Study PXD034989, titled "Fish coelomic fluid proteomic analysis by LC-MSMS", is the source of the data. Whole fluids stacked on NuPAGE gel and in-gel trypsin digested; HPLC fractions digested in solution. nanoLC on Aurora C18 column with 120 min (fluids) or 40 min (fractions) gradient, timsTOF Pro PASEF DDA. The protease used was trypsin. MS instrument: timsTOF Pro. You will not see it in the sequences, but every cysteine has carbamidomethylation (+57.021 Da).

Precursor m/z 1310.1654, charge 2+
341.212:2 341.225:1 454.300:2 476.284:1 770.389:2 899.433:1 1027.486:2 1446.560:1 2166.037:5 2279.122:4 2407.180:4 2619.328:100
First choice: LVQLPTTTDSFLYLGAEYMSTIR [highly likely, 90%]
Monoisotopic mass: 2618.3302 Da | Precursor mass error: -5.3 ppm | Explained intensity: 96% | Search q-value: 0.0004 | Measured neutral mass: 2618.316 Da
Fragment ions: prec (2619.328); y19 (2166.037); y21 (2407.180); y20 (2279.122); y9 (1027.486); y6 (770.389); b4 (454.300); y7 (899.433); y4 (476.284)